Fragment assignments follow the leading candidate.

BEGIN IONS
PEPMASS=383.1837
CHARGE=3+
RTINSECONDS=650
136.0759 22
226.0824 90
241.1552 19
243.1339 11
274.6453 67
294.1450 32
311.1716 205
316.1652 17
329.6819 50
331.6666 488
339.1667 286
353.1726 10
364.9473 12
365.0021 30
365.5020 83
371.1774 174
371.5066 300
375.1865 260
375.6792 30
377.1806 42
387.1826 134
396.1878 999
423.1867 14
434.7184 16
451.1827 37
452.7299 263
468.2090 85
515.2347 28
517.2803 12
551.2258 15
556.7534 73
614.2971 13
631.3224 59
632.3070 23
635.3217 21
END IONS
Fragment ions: 274.65 [y4++], 331.67 [y5++ +N], 396.19 [y6++ +E], 452.73 [y7++ +I], 387.18 [y6-H2O++], 226.08 [b2-H2O], 339.17 [b3-H2O], 468.21 [b4-H2O], 377.18 [prec-H2O+++], 243.13 [int(IE)], 136.08 [Y immonium]
Peptide: ENIENYHTK 0.95
Modifications: none
Elemental formula: C49H74N14O18
Explained intensity: 62%
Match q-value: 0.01
Observed mass: 1146.529 Da
Stretches of unproven order: E1-N2, Y6-K9

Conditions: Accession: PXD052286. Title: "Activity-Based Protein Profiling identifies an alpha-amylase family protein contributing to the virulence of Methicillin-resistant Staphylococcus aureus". This sample is of Staphylococcus aureus origin. Sample details: strain: USA300 JE2; material: cells; medium: tryptic soy agar with 100 mM MgCl2; time: 24 h growth; extract: streptavidin enrichment of probe-labelled proteins. The proteins underwent trypsin digestion. The instrument in this experiment was LTQ Orbitrap; ions were fragmented by CID.